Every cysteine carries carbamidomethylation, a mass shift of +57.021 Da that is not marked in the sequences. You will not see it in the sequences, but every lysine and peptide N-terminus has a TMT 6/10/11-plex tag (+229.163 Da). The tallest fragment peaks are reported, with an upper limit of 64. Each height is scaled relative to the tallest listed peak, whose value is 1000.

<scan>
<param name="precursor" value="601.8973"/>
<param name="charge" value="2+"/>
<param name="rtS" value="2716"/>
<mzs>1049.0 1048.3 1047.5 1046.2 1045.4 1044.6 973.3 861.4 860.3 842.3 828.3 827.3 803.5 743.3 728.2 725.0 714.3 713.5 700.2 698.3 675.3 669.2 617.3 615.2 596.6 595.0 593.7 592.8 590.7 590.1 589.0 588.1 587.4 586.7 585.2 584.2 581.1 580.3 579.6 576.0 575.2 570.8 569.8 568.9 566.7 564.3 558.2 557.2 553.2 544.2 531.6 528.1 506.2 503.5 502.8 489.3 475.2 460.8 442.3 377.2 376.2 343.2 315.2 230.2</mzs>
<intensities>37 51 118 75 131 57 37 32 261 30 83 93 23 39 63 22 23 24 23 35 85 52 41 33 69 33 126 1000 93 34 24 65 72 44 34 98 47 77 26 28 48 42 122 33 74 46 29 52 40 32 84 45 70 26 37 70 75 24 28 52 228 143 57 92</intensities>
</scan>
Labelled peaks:
ion	m/z
a1	315.2
b1	343.2
y1	376.2
y1 isotope	377.2
y2	475.2
b3	528.1
parent-H2O 2+	592.8
b4	615.2
y4	675.3
b5	728.2
y5	803.5
b6	827.3
y6-H2O	842.3
y6	860.3
y6 isotope	861.4
Candidate: IGQSLVK
Conf.: 95%
Modified residues: only the fixed ones
Mass error: +0.0 ppm
Share of listed intensity explained: 45%
Neutral mass: 1201.780 Da
Order not shown by the fragments: none

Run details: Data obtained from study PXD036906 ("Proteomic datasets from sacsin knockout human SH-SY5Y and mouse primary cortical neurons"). The sample is from Mus musculus. The digest was prepared with trypsin. Precursors were fragmented using CID. Fragment m/z values are accurate only to about 0.5.